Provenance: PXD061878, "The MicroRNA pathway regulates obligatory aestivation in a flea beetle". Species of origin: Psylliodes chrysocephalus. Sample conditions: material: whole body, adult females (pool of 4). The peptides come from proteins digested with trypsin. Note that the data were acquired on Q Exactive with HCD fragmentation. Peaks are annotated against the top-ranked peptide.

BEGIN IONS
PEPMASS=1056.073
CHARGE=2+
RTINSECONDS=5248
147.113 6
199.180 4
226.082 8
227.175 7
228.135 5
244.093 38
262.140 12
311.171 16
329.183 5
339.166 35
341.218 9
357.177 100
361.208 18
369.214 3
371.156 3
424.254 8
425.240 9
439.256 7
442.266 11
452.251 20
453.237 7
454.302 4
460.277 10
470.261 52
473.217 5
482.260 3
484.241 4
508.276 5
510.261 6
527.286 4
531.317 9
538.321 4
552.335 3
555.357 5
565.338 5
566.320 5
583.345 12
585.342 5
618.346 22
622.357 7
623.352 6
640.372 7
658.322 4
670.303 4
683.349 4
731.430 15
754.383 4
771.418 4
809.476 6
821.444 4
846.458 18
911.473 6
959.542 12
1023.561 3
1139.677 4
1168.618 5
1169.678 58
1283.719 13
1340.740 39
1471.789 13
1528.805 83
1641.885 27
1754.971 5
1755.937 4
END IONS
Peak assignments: y1 (147.113), internal LL-CO (199.180), b2-H2O (226.082), internal LL (227.175), internal NL (228.135), b2 (244.093), y2 (262.140), a3 (329.183), b3-H2O (339.166), internal NLL (341.218), b3 (357.177), y3 (361.208), internal PLLD (439.256), y4-H2O (442.266), b4-H2O (452.251), b4-NH3 (453.237), internal NLLI (454.302), y4 (460.277), b4 (470.261), y5 (531.317), internal PLLDI (552.335), b5-H2O (565.338), b5-NH3 (566.320), b5 (583.345), y11 2+ (585.342), y6 (618.346), b6-H2O (622.357), b6 (640.372), y7 (731.430), b7-NH3 (754.383), y16 2+ (821.444), y8 (846.458), y9 (959.542), y11 (1169.678), y12 (1283.719), y13 (1340.740), y14 (1471.789), y15 (1528.805), y16 (1641.885), y17 (1754.971)
ID: ENLLIGMGNPLLDISAVVDK
Probability correct: 99%
Mods: none
Calculated mass: 2110.1344 Da
Intensity explained: 85%
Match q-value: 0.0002
From protein: Adenosine kinase (PSYICH_LOCUS13323, A0A9P0GJP3)
Protein positions: 8-27
Measured neutral mass: 2110.131 Da
Residues whose order the peaks leave open: E1-N2, P10-L11